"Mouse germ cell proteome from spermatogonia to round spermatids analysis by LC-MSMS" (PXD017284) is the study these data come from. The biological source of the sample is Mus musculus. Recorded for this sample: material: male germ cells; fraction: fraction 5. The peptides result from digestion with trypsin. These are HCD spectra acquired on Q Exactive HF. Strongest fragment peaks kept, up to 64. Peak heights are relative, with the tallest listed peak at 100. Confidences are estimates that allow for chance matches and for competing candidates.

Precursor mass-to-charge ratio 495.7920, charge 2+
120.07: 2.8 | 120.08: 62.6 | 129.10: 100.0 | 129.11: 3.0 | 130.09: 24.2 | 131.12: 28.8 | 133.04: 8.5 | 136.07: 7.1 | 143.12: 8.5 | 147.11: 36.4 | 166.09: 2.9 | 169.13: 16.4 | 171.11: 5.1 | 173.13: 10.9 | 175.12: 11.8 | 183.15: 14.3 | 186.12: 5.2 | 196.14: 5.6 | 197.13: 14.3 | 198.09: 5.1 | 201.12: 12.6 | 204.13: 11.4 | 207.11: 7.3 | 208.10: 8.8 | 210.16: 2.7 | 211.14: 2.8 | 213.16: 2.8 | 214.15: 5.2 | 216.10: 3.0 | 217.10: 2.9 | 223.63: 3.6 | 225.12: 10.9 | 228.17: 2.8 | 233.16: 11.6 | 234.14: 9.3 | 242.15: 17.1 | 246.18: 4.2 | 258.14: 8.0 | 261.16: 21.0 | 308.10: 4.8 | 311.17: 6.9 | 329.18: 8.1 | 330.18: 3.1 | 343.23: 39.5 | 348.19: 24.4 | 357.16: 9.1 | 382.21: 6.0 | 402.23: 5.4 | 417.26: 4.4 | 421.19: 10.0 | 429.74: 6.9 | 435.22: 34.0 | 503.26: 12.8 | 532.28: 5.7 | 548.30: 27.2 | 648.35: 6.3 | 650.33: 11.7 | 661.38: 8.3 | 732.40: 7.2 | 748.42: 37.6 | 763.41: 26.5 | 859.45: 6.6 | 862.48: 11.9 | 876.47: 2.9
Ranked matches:
#1 KVLFC(cam)PVK 0.99
Modifications: carbamidomethylation on C5; Chemical formula: C47H79N11O10S; Theoretical neutral mass: 989.5732 Da; Intensity explained: 45%; Bond coverage: 7 of 7; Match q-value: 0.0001; Source protein: SUMO-activating enzyme subunit 1 (Sae1, Q9R1T2); Protein positions: 214-221; Species: Mus musculus; Precursor neutral mass: 989.569 Da; Order not fixed by the main ion series: none
Ion assignments: 129.10 y1-H2O; 120.08 F immonium; 343.23 y3; 147.11 y1; 763.41 y6; 130.09 y1-NH3; 503.26 y4; 862.48 y7; 650.33 y5; 421.19 int LFC(cam); 357.16 int C(cam)PV; 133.04 C(cam) immonium; 648.35 b5; 382.21 y6++; 246.18 y2; 228.17 b2; 211.14 b2-NH3; 210.16 b2-H2O